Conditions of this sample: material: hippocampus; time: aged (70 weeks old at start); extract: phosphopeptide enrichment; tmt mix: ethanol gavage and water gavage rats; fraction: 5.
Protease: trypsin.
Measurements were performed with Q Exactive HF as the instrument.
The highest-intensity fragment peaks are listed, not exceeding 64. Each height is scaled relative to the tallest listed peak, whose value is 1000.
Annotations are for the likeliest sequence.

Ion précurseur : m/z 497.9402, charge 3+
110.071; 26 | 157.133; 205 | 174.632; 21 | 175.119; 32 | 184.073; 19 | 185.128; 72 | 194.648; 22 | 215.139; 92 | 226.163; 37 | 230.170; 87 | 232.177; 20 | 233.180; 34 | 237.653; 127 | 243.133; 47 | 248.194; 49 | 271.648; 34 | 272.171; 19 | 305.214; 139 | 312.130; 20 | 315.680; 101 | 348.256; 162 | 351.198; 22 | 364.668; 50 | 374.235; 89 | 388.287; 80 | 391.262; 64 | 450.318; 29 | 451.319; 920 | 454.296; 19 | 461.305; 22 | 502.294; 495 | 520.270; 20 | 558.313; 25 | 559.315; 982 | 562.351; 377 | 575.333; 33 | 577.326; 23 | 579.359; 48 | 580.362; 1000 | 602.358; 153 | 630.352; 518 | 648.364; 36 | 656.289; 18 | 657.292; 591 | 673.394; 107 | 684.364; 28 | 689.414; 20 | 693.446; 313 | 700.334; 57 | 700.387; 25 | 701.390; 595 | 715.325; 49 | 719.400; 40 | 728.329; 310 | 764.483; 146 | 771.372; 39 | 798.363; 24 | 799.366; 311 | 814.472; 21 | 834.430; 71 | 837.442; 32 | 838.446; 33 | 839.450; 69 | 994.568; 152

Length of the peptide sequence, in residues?
Residues: 8.

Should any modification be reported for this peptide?
Yes, it has a TMTpro tag on the N-terminus, phosphorylation on S1 and a TMTpro tag on K8.

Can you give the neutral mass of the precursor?
M = (m/z − 1.00728) × 3 = 1490.799 Da.

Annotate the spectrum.
internal AL-CO (157.13), internal AL (185.13), internal LE-CO (215.14), y1^2+ (226.16), internal LE (243.13), whole tag (305.21), y4-NH3^2+ (374.24), y1 (451.32), b2-H3PO4 (502.29), b3-H3PO4 (559.32), y2-H2O (562.35), y2 (580.36), b4-H3PO4 (630.35), b3 (657.29), y3 (693.45), a4 (700.33), b5-H3PO4 (701.39), b4 (728.33), y4 (764.48), a5 (771.37), b5 (799.37), b6-H3PO4 (814.47)

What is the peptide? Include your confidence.
1) [TMTpro]-S[Phospho]QGAALEK[TMTpro], probability 99%

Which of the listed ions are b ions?
b3, b4 and b5.

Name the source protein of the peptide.
Malate dehydrogenase, cytoplasmic (Mdh1, O88989), residues 111 to 118.

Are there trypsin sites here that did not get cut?
Zero.